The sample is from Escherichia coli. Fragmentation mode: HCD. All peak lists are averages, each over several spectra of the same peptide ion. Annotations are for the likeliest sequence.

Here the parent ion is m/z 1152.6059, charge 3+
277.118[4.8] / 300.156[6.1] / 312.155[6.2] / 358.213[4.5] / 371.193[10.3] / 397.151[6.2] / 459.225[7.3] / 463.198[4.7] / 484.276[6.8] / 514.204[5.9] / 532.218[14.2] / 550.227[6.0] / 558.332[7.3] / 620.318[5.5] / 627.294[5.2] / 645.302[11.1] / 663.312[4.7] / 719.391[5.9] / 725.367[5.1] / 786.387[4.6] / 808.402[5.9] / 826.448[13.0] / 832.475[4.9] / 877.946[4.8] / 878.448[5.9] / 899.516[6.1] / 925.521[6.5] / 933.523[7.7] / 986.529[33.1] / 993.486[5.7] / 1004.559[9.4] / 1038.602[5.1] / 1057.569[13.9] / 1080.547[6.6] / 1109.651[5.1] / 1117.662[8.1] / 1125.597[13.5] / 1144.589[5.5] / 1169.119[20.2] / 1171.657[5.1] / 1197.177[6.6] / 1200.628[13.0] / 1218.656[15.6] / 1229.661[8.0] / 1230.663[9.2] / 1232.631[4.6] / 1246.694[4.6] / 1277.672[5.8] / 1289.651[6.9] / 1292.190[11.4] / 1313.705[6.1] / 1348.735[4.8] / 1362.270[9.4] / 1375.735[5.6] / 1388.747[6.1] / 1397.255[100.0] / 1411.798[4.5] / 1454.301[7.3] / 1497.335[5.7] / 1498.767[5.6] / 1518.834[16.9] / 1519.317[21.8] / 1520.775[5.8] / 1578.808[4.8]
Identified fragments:
y5: 558.33
y8: 899.52
y11: 1289.65
y15 2+: 877.95
y20 2+: 1125.60
y21 2+: 1169.12
y22 2+: 1218.66
y23 2+: 1292.19
y24 2+: 1348.74
y25 2+: 1397.26
y27 2+: 1497.34
b2: 277.12
b3: 463.20
b4: 550.23
b5: 663.31
y25-NH3 2+: 1388.75
b4-H2O: 532.22
b5-H2O: 645.30
internal PLF: 358.21
y15 2+ 13C: 878.45
Call: EFWSLPLFVSPATLIPRPDTEC[+57.0215]LVEQALAR
Confidence in the match: 0.90
Modified residues: carbamidomethylation on C22
Matched intensity: 42%
Bond coverage: 13 of 29
Protein: Release factor glutamine methyltransferase (prmC, P0ACC1)
Protein's organism: Escherichia coli
Residues the ladder does not order: E1-F2, P11-I15, P16-D19, T20-C22, L23-E25, Q26-R30